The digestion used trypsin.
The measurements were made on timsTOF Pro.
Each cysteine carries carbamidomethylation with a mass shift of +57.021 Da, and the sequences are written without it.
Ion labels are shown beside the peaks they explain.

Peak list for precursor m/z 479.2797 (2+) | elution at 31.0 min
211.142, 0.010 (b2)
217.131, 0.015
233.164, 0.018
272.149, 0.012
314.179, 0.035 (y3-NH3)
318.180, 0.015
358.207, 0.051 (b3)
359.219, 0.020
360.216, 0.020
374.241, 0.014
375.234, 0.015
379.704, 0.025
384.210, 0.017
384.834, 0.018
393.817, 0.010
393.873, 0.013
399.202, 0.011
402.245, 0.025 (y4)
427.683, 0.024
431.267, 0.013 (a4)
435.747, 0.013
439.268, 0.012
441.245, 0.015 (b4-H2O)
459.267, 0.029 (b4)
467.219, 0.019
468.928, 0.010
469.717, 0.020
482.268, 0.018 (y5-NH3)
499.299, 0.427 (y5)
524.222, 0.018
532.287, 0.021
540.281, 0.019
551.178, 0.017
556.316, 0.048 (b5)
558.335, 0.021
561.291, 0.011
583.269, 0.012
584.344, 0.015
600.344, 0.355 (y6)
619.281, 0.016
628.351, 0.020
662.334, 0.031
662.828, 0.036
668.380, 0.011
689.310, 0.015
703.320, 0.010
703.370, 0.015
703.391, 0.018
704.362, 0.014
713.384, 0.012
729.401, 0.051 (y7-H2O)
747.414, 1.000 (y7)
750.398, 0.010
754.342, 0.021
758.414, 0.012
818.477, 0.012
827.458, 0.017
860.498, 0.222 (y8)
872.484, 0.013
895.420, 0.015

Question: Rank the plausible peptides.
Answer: PIFTPAVGR (99%)

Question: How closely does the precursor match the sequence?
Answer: Compared with the calculated m/z (479.2795), the error amounts to +0.5 ppm.